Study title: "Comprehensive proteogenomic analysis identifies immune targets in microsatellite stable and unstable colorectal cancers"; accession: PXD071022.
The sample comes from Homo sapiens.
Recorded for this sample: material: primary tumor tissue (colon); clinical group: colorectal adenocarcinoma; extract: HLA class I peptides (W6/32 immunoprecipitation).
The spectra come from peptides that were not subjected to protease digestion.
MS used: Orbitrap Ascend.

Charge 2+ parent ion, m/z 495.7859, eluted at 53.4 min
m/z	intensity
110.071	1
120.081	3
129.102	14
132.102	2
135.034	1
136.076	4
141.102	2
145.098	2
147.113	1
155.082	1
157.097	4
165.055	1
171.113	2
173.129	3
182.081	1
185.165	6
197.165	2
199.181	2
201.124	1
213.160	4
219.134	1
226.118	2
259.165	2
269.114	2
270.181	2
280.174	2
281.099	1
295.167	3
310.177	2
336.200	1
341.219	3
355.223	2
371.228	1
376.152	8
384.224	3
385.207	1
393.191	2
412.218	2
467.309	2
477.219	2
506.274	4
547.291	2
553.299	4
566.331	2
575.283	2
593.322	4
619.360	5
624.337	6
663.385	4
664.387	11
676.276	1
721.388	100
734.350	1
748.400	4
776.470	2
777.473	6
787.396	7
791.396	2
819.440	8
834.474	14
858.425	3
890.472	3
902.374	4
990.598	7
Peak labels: y7 (721.388), y8 (834.474), a2 (129.102), internal VL-CO (185.165), y6 (624.337), b8-H2O (663.385), internal VL (213.160), imm(Y) (136.076), y5 (553.299), b2 (157.097), internal PASGV (412.218), b3 (270.181), internal PASGVY (575.283), y2 (310.177), y1 (147.113)
Sequence: GVLPASGVYK 99%
Mods: none | Formula: C46H75N11O13 | Theoretical neutral mass: 989.5546 Da | Precursor error: +2.7 ppm | Intensity explained: 56% | Backbone bonds with an ion: 6 of 9 | Protein match: Enhancer of polycomb homolog 1 (EPC1, Q9H2F5) | Position in protein: 686-695 | Taxon: Homo sapiens | Measured neutral mass: 989.557 Da | Stretches of unproven order: G1-V2, S6-V8